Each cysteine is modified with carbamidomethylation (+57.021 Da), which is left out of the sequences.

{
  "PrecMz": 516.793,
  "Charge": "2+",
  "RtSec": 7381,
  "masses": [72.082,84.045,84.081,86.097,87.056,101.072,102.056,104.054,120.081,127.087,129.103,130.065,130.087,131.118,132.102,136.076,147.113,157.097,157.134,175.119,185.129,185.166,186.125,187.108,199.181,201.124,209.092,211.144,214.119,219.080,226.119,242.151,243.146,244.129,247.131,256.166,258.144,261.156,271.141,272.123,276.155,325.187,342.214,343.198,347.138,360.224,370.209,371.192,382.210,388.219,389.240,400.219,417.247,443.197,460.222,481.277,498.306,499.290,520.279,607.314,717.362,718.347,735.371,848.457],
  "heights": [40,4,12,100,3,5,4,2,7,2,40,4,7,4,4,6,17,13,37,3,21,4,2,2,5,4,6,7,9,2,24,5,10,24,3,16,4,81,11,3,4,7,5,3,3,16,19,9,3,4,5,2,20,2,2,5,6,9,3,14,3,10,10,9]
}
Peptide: ALIQSMLEK (prob. 99%)
Mods: none; Chemical formula: C45H81N11O14S; Theoretical neutral mass: 1031.5685 Da; Bonds covered: 8 of 8; Protein: BLOC-2 complex member HPS5 (HPS5, Q9UPZ3); Protein's organism: Homo sapiens; Precursor neutral mass: 1031.571 Da
Identified fragments:
imm. E-H2O 84.045
imm. K-NH3 84.081
imm. L/I 86.097
imm. Q 101.072
imm. E 102.056
imm. M 104.054
y(1)-H2O 129.103
y(1)-NH3 130.087
y(1) 147.113
a(2) 157.134
b(2) 185.129
y(2)-H2O 258.144
y(2) 276.155
int QSM 347.138
y(3) 389.240
int IQSM 460.222
y(8)++ 481.277
y(4) 520.279
y(5) 607.314
y(6)-H2O 717.362
y(6)-NH3 718.347
y(6) 735.371
y(7) 848.457

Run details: Material from Homo sapiens was analysed. Sample conditions: material: cell line; strain: HEYA8. The sample was digested using trypsin. Precursor fragmentation: HCD.